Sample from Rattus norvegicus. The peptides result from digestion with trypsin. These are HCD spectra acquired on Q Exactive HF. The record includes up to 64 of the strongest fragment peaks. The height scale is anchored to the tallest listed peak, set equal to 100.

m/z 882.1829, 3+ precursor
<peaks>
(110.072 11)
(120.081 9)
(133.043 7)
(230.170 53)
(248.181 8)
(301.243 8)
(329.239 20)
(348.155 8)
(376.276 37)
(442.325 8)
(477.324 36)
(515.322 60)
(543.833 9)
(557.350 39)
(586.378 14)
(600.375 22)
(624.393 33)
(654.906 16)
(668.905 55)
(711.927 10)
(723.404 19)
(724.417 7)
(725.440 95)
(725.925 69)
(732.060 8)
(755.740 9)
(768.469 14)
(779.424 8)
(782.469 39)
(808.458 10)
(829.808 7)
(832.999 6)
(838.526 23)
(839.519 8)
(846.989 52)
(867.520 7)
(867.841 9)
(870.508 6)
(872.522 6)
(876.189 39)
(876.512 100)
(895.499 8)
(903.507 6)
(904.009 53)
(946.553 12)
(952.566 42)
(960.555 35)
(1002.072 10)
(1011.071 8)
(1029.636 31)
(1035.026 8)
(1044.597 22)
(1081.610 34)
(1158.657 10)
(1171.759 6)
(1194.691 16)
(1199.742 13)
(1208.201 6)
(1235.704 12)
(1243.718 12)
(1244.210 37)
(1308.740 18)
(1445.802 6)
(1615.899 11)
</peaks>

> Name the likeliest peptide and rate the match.
[+229.1629]-VIDK[+229.1629]DGIHNLENITFTK[+229.1629] (99%)

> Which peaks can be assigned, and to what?
mz,ion
376.276,y1
477.324,y2
624.393,y3
725.440,y4
838.526,y5
952.566,y6
1081.610,y7
1194.691,y8
1308.740,y9
1445.802,y10
723.404,y10++
1615.899,y12
808.458,y12++
1044.597,y14++
1158.657,y16++
329.239,b1
442.325,b2
557.350,b3
1029.636,b5
515.322,b5++
543.833,b6++
1199.742,b7
600.375,b7++
668.905,b8++
725.925,b9++
782.469,b10++
846.989,b11++
904.009,b12++
960.555,b13++
1011.071,b14++
895.499,b12-NH3++
1002.072,b14-H2O++
301.243,a1
876.512,parent-NH3+++
586.378,int IDK[+229.1629]
110.072,H immonium
120.081,F immonium
230.170,whole tag